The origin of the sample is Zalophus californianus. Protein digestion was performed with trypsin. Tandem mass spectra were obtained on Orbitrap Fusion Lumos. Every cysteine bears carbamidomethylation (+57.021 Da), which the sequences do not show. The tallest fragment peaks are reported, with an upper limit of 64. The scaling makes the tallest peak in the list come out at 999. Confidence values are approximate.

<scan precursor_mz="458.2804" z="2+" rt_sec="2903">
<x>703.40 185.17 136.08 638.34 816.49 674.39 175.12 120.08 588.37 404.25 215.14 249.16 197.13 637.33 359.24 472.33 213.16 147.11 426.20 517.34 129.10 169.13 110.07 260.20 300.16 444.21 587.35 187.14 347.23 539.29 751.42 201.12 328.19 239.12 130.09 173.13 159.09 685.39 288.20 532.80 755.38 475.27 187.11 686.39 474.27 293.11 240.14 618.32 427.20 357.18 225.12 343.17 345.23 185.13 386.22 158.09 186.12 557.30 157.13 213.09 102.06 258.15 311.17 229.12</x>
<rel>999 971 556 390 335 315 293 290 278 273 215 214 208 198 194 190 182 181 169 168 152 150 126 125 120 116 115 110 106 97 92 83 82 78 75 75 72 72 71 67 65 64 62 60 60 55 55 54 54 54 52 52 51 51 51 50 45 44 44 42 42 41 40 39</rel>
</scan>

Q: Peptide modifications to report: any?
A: No.

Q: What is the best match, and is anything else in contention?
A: VLDALGSIK (0.99)

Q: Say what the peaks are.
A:
129.10: y1-H2O
130.09: y1-NH3
147.11: y1
185.17: a2
213.16: b2
240.14: internal LGS-H2O
258.15: internal LGS
260.20: y2
300.16: internal LDA
328.19: b3
347.23: y3
357.18: internal DALG
404.25: y4
517.34: y5
588.37: y6
685.39: y7-H2O
703.40: y7
816.49: y8

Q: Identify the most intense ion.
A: The peak at m/z 703.40 comes from y7, that is, the last 7 residues (DALGSIK), charge 1+.

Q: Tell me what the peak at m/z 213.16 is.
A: The peak at m/z 213.16 comes from b2, that is, the first 2 residues (VL), charge 1+.